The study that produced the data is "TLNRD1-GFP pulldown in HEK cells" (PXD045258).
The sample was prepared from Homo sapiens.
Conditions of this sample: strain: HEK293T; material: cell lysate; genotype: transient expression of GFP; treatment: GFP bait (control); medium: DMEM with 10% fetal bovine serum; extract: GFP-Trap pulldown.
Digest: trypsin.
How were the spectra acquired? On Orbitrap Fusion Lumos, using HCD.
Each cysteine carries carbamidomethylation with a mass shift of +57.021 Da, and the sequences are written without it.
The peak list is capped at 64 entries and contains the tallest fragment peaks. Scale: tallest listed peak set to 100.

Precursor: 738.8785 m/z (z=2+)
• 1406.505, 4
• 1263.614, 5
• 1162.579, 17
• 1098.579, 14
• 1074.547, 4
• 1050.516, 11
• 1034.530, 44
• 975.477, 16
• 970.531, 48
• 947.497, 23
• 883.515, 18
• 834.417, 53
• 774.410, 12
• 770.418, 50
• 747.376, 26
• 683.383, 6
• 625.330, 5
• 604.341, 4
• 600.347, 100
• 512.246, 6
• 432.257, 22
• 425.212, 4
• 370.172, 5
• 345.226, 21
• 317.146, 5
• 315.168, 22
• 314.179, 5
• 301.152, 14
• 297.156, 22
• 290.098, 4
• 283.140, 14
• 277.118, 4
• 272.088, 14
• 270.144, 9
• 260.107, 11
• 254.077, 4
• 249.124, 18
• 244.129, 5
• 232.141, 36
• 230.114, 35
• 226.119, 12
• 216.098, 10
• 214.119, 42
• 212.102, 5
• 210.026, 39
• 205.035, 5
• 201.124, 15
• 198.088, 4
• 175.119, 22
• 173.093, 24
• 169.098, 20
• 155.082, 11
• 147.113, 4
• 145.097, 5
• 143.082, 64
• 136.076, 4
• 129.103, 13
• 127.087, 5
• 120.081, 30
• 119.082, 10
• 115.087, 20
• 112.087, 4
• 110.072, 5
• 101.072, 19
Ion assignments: 175.119 y1; 232.141 y2; 345.226 y3; 432.257 y4; 600.347 y6; 747.376 y7; 834.417 y8; 947.497 y9; 1034.530 y10; 1162.579 y11; 143.082 b2; 214.119 b3; 315.168 b4; 683.383 y7-CH4SO; 770.418 y8-CH4SO; 970.531 y10-CH4SO; 297.156 b4-H2O; 425.212 b5-H2O; 512.246 b6-H2O; 625.330 b7-H2O; 115.087 a2; 145.097 int(AT-CO); 155.082 int(AT-H2O); 169.098 int(PA); 173.093 int(AT); 198.088 int(QS-H2O); 201.124 int(SL); 212.102 int(TQ-H2O); 216.098 int(QS); 226.119 int(AAT-H2O); 230.114 int(TQ); 244.129 int(AAT); 283.140 int(ATQ-H2O); 301.152 int(ATQ); 317.146 int(TQS); 101.072 imm. Q; 112.087 imm. R-NH3
Peptide matches:
- AAATQSLSM[Oxidation]PASLGR (firm)
Modifications: oxidation on M9
Chemical formula: C60H105N19O22S
Bonds covered: 12 of 14
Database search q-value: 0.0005
Protein: Matrin-3 (MATR3, P43243)
Taxon: Homo sapiens
Neutral mass: 1475.742 Da
Order not fixed by the main ion series: P10-A11